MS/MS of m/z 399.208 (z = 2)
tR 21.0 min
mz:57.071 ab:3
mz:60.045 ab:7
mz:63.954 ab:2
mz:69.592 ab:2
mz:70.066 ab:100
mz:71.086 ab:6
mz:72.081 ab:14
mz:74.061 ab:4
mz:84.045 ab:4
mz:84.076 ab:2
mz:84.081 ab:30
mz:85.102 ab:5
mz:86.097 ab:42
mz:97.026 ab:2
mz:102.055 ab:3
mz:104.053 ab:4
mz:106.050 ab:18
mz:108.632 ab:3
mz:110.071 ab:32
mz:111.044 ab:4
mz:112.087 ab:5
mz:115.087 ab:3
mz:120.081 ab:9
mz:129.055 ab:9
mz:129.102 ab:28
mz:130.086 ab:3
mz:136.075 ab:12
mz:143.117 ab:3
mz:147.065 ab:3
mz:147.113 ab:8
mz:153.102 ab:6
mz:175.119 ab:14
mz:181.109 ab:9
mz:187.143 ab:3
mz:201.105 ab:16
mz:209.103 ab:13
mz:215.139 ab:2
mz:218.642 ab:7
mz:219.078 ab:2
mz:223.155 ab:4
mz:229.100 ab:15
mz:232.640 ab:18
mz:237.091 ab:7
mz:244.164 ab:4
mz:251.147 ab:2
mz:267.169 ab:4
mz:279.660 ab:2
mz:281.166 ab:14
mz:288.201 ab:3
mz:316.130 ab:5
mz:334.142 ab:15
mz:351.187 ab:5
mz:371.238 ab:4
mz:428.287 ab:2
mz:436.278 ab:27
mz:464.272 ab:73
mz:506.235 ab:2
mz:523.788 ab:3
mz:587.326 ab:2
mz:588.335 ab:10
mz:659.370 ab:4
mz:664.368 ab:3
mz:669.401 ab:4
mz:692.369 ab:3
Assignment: RHGIPMS
Confidence: 0.70
Measured neutral mass: 796.401 Da
Assigned peaks: immonium P 70.066, b4+ 464.272, immonium L/I 86.097, immonium H 110.071, a4+ 436.278, y1+ 106.050, b4++ 232.640, internal PM-CO 201.105, y3+ 334.142, internal PM 229.100, b5++ 281.166, immonium S 60.045, y2+ 237.091, y3-H2O+ 316.130, immonium R-NH3 112.087, b3+ 351.187, immonium M 104.053, b6+ 692.369, a6+ 664.368, y2-H2O+ 219.078

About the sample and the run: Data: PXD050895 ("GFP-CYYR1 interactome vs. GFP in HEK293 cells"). Sample organism: Homo sapiens. Conditions of this sample: strain: HEK293; material: cell lysate; extract: GFP-Trap affinity pull-down. The protease used was trypsin. Acquired on Q Exactive HF-X with HCD.